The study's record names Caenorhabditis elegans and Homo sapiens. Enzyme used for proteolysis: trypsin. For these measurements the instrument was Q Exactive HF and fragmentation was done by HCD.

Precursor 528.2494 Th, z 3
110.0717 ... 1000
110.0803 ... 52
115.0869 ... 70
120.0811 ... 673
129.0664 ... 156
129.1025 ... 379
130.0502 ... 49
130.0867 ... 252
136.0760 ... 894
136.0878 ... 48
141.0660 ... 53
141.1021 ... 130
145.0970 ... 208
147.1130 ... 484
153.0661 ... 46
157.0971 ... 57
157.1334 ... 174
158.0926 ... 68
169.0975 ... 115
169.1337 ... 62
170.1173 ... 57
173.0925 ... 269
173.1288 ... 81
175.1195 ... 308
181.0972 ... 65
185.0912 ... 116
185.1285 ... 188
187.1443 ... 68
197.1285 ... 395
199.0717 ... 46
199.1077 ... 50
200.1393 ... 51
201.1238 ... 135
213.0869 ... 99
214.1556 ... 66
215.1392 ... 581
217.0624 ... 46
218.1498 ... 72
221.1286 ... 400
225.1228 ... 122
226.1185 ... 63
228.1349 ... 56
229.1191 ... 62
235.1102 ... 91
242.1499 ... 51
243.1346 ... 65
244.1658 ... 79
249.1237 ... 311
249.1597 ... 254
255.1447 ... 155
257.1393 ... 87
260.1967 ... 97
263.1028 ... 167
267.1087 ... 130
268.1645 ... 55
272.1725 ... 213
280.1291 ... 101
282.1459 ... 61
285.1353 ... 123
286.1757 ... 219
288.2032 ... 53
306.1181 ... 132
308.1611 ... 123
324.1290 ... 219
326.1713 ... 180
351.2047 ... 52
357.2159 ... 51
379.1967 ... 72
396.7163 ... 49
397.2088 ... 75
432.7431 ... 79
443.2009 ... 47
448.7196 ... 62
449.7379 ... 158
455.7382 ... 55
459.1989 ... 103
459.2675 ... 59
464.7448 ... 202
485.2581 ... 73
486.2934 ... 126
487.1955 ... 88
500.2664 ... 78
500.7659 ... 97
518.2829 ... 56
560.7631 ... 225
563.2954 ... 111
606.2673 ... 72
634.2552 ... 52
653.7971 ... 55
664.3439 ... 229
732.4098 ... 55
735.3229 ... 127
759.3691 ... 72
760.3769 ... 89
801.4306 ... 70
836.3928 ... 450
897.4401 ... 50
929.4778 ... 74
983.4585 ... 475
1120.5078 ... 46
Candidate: IYGEHFGDTYQPR - 0.99
Modifications: none; Error: +3.3 ppm; Cleavages seen: 9 of 12; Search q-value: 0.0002; Protein: ACid Phosphatase family (acp-5, Q19390); Species: Caenorhabditis elegans; Neutral mass: 1581.726 Da
Identified fragments: 110.0717 immonium H, 120.0811 immonium F, 136.0760 immonium Y, 158.0926 y1-NH3, 175.1195 y1, 249.1597 a2, 255.1447 y2-NH3, 272.1725 y2, 306.1181 int(GEH-H2O), 324.1290 int(GEH), 487.1955 int(YGEH), 560.7631 y9²⁺, 563.2954 y4, 653.7971 y11²⁺, 664.3439 y5, 735.3229 y12²⁺, 836.3928 y7, 983.4585 y8